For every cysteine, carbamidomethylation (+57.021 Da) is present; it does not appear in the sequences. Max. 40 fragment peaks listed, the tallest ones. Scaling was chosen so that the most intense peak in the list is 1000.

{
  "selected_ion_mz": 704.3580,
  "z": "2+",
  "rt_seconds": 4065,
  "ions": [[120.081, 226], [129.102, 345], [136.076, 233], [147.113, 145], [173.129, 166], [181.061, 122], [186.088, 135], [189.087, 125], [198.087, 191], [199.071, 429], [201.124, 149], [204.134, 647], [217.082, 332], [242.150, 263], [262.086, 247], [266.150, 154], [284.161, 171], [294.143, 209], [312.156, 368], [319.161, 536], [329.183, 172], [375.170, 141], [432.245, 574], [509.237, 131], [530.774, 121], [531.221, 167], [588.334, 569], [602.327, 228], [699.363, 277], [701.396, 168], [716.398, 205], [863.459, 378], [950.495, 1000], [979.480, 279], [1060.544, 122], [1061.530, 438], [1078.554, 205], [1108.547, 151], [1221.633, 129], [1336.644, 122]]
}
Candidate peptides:
  ESIQSFQGVLDGK - 0.99
Mass error: -1.9 ppm
Explained intensity: 74%
Cleavages seen: 10 of 12
Protein match: ATP synthase subunit beta (LOC101264167, A0A3Q7FAC9)
Residues: 508-520
Precursor neutral mass: 1406.701 Da
Explained peaks: {"120.081": "imm(F)", "129.102": "y1-H2O", "147.113": "y1", "173.129": "SI-CO internal", "186.088": "QG internal", "189.087": "a2", "199.071": "b2-H2O", "201.124": "SI internal", "204.134": "y2", "217.082": "b2", "242.150": "IQ internal", "312.156": "b3-H2O", "319.161": "y3", "329.183": "SIQ internal", "432.245": "y4", "530.774": "y10-H2O²⁺", "588.334": "y6", "699.363": "y7-NH3", "716.398": "y7", "863.459": "y8", "950.495": "y9", "1060.544": "y10-H2O", "1061.530": "y10-NH3", "1078.554": "y10"}

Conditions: Taxonomy: Solanum lycopersicum. Sample details: strain: Micro-Tom; material: stamens from 10 mm floral buds. The sample was digested using trypsin. Acquisition was done on Q Exactive.